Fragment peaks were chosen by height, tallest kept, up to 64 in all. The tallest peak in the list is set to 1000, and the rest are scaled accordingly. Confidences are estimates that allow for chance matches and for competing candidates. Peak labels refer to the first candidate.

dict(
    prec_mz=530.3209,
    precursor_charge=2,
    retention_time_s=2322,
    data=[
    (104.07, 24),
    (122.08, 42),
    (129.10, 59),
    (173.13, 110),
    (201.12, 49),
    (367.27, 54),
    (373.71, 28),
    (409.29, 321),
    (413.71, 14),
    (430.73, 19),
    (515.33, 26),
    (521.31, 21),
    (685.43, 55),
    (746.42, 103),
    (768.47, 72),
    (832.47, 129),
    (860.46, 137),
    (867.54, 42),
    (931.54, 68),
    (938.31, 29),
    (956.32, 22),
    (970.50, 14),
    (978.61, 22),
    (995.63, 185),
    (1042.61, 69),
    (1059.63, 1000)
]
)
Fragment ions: 515.33: y4, 685.43: y6 +GI, 832.47: y7 +M(+15.99), 931.54: y8 +V, 768.47: y7-CH4SO, 867.54: y8-CH4SO, 521.31: precursor-H2O^2, 1059.63: precursor
Top candidate: KVM(+15.99)GILINR - 90%
PTMs: oxidation on M3 | Elemental formula: C46H86N14O12S | Precursor error: +0.2 ppm | Intensity explained: 52% | Bonds covered: 4 of 8 | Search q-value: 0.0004 | Protein: Serine/threonine-protein phosphatase 6 regulatory subunit 1 (PPP6R1, Q9UPN7) | Position in protein: 126-134 | Measured neutral mass: 1058.627 Da

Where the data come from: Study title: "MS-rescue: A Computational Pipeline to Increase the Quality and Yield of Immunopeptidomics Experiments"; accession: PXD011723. Species sampled: Homo sapiens. No protease was used to prepare these peptides. Spectrometer: Orbitrap Fusion Lumos.